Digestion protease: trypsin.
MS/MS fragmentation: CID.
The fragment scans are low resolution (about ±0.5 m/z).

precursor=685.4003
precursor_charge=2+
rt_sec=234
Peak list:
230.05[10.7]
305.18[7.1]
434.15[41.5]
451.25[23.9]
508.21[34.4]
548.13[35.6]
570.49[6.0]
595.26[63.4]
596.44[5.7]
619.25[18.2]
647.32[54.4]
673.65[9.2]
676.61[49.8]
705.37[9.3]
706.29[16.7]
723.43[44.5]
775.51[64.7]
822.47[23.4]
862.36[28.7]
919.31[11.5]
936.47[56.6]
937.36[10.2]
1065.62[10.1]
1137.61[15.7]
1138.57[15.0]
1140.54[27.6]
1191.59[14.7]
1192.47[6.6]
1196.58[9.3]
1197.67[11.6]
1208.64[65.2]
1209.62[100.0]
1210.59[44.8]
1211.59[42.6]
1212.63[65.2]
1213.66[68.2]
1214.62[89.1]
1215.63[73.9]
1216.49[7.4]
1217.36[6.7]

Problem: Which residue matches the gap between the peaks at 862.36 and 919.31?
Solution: The spacing comes out at 56.95. That corresponds to glycine (G), residue mass 57.02.

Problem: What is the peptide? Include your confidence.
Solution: (+304.21)-ENVQSGK(+304.21) (confidence 0.99)

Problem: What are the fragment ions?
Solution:
ion	m/z
b1	434.15
y1	451.25
y2	508.21
b2	548.13
y3	595.26
y3 13C	596.44
a3	619.25
b3	647.32
precursor-H2O++	676.61
y4-H2O	705.37
y4-NH3	706.29
y4	723.43
y5	822.47
b5	862.36
b6	919.31
y6	936.47
y6 13C	937.36

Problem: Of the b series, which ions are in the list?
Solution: b1, b2, b3, b5 and b6.

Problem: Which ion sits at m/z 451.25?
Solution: The peak at m/z 451.25 is the ion y1, which here means the last residue (K), charge 1+.

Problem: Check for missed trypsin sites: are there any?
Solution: The peptide contains none.